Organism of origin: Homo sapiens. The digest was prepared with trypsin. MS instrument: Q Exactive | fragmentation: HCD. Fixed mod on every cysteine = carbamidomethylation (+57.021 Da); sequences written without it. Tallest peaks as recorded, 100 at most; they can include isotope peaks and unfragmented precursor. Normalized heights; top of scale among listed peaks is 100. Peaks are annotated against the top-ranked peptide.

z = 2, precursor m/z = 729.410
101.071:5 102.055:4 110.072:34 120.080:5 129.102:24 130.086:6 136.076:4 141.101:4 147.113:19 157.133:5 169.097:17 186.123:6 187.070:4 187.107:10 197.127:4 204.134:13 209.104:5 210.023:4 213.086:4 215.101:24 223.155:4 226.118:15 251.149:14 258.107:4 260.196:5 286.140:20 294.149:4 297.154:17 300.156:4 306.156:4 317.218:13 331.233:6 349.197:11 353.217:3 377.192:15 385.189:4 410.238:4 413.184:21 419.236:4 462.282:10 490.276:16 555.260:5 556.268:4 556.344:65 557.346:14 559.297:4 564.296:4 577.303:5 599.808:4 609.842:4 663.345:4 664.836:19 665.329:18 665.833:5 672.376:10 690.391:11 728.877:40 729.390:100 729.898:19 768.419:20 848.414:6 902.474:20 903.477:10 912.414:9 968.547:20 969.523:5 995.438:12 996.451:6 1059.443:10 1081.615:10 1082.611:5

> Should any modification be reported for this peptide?
No.

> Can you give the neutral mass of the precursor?
Subtract 1.00728 from the m/z and multiply the result by 2: 1456.805 Da.

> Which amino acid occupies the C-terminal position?
K, lysine.

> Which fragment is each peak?
556.344 is y5, 110.072 is Imm-H, 129.102 is y1-H2O, 902.474 is b9, 768.419 is y7, 968.547 is y9, 147.113 is y1, 297.154 is internal-PQA, 169.097 is b2, 490.276 is b5, 377.192 is b4, 226.118 is internal-PQ, 251.149 is internal-HL, 557.346 is y5 M+1, 690.391 is b7, 349.197 is a4, 1081.615 is y10, 903.477 is b9 M+1, 462.282 is a5, 672.376 is b7-H2O, 130.086 is y1-NH3, 331.233 is y3, 101.071 is Imm-Q, 209.104 is internal-AH, 1082.611 is y10 M+1, 260.196 is y2, 577.303 is b6, 599.808 is b12++, 564.296 is b11++, 559.297 is b6-H2O, 419.236 is internal-PAHL, 213.086 is internal-PD, 223.155 is internal-HL-CO, 141.101 is a2, 306.156 is internal-PAH, 410.238 is internal-PQAL, 609.842 is y11++

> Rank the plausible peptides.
{"APAHLSLPDPQALK": 0.99}